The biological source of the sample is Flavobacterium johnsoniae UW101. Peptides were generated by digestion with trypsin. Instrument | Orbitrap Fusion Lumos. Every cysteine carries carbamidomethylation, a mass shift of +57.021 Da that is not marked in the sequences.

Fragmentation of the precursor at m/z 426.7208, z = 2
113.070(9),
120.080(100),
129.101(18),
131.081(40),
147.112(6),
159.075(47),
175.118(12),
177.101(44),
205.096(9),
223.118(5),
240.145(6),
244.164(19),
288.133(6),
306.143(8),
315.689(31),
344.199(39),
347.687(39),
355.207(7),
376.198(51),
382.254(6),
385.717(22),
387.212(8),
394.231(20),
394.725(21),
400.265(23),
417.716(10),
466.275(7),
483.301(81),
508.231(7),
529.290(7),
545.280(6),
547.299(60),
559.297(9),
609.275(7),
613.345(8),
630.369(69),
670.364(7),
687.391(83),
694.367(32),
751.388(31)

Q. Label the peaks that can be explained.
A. 147.112 = y1; 244.164 = y2; 400.265 = y3; 547.299 = y4; 694.367 = y5; 347.687 = y5^2+; 751.388 = y6; 376.198 = y6^2+; 159.075 = b2; 306.143 = b3; 609.275 = b5; 129.101 = y1-H2O; 382.254 = y3-H2O; 483.301 = y4-CH4SO; 529.290 = y4-H2O; 630.369 = y5-CH4SO; 315.689 = y5-CH4SO^2+; 687.391 = y6-CH4SO; 344.199 = y6-CH4SO^2+; 288.133 = b3-H2O; 545.280 = b5-CH4SO; 131.081 = a2; 394.725 = parent-CH4SO^2+; 417.716 = parent-H2O^2+; 177.101 = int(GF-CO); 205.096 = int(GF); 508.231 = int(GFM(ox)R); 120.080 = imm(F)

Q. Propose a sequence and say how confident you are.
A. TGFM(ox)RPK
P(correct): 99%

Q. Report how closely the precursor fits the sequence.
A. Referenced to the computed m/z of 426.7235, the error is -6.2 ppm.

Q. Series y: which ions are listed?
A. y1, y2, y3, y4, y5 and y6.

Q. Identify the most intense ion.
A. The peak at m/z 120.080 is imm(F): the immonium ion of phenylalanine.

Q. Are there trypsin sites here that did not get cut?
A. No, none.